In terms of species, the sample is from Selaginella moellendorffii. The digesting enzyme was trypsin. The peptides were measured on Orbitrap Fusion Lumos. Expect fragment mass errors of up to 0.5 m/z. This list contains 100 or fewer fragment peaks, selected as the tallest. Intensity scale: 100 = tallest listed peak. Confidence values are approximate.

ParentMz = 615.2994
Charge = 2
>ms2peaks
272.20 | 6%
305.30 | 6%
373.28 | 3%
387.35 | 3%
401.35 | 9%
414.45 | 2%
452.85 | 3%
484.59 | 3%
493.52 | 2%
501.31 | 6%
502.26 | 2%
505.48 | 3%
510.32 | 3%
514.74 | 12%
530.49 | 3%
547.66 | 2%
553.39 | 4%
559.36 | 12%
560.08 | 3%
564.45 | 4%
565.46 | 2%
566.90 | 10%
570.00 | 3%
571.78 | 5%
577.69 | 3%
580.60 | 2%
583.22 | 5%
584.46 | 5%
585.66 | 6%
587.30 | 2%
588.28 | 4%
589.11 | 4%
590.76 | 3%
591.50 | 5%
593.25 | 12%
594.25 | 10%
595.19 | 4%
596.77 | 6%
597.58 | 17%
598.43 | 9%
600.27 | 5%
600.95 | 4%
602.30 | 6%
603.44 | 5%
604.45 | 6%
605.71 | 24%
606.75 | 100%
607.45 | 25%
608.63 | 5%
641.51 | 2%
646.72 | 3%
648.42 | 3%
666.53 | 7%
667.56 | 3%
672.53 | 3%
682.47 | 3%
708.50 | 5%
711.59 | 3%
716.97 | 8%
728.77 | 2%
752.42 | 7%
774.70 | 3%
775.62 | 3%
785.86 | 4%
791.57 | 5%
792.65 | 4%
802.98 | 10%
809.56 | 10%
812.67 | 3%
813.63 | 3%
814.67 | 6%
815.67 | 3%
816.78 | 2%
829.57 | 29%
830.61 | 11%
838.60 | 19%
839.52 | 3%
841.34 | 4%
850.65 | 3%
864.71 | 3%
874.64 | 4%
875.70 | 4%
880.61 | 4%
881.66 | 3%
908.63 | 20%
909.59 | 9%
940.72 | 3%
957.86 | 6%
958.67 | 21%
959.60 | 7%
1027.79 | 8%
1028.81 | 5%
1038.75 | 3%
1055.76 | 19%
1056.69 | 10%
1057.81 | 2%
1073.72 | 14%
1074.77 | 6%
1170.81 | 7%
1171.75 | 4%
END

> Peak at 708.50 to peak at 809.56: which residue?
The peaks are 101.06 apart, matching threonine (T) with residue mass 101.05.

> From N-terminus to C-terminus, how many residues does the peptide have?
10 residues.

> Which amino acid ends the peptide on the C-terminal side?
R, arginine.

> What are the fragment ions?
y6 = 666.53, y7 +Y = 829.57, y8 +E = 958.67, y9 +D = 1073.72, b3 +RDE = 401.35, b4 +Y = 564.45, b6 +GS = 708.50, b7 +T = 809.56, b8 +V = 908.63, b9 +F = 1055.76, y4-17 = 505.48, y5-18 = 591.50, y8-18 = 940.72, b5-17 = 604.45, b7-18 = 791.57, a3 = 373.28, parent-18^2+ = 606.75, y6 iso1 = 667.56, y7 iso1 = 830.61, b8 iso1 = 909.59, y8 iso1 = 959.60, y9 iso1 = 1074.77

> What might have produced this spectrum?
RDEYGSTVFR, 99%

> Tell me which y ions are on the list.
y6, y7, y8 and y9.

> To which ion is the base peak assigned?
The signal at m/z 606.75 corresponds to parent-18^2+, namely the whole peptide after loss of water.

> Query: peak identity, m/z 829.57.
That's y7 at m/z 829.57, in other words the last 7 residues (YGSTVFR), charge 1+.

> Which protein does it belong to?
etheroleic acid synthase (CYP74K2, D8S630), residues 42 to 51 (shared; other genes: 4).